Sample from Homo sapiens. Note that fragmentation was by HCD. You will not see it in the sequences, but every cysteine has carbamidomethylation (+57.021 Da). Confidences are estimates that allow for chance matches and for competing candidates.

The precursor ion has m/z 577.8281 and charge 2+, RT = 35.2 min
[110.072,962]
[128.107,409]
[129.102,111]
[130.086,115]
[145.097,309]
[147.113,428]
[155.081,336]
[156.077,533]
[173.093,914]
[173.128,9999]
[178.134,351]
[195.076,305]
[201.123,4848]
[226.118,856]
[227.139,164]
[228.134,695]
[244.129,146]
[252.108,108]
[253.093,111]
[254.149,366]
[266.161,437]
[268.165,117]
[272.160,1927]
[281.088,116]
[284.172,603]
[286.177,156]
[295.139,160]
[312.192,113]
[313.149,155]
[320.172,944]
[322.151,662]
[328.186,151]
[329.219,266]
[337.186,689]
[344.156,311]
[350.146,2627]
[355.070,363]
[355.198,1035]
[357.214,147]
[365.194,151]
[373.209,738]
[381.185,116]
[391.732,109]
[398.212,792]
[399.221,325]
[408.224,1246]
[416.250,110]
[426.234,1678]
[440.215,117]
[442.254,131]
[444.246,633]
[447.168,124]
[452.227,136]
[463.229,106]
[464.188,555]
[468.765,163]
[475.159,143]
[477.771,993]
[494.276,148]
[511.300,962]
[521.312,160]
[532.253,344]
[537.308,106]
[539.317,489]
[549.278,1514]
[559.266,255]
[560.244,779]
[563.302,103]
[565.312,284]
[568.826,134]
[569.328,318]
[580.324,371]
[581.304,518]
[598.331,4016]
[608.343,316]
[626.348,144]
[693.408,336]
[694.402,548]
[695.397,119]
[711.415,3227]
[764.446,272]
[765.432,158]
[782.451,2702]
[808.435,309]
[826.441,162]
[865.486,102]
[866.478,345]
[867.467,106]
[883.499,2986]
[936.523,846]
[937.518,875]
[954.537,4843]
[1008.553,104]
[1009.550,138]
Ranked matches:
  SIATALSLNHK (prob. 0.99)
PTMs: none
Calculated mass: 1153.6455 Da
Mass error: -3.4 ppm
Bonds covered: 9 of 10
Protein match: Glutamyl aminopeptidase (ENPEP, Q07075)
Residues: 638-648
Precursor neutral mass: 1153.642 Da
Fragment matches: y1 at 147.113 | y2 at 284.172 | y3 at 398.212 | y4 at 511.300 | y5 at 598.331 | y6 at 711.415 | y7 at 782.451 | y7++ at 391.732 | y8 at 883.499 | y8++ at 442.254 | y9 at 954.537 | y9++ at 477.771 | b2 at 201.123 | b3 at 272.160 | b4 at 373.209 | b5 at 444.246 | b10 at 1008.553 | y1-H2O at 129.102 | y1-NH3 at 130.086 | y2-H2O at 266.161 | y3-NH3 at 381.185 | y4-NH3 at 494.276 | y5-H2O at 580.324 | y5-NH3 at 581.304 | y6-H2O at 693.408 | y7-H2O at 764.446 | y7-NH3 at 765.432 | y8-H2O at 865.486 | y8-NH3 at 866.478 | y9-H2O at 936.523 | y9-NH3 at 937.518 | y9-H2O++ at 468.765 | b3-H2O at 254.149 | b4-H2O at 355.198 | b5-H2O at 426.234 | b6-H2O at 539.317 | b7-H2O at 626.348 | a2 at 173.128 | a5 at 416.250 | precursor-H2O++ at 568.826 | AT-CO internal at 145.097 | AT-H2O internal at 155.081 | AT internal at 173.093 | ATA-H2O internal at 226.118 | LN internal at 228.134 | ATA internal at 244.129 | NH internal at 252.108 | IAT-H2O internal at 268.165 | IAT internal at 286.177 | IATA internal at 357.214 | LNH internal at 365.194 | SLNH internal at 452.227 | H immonium at 110.072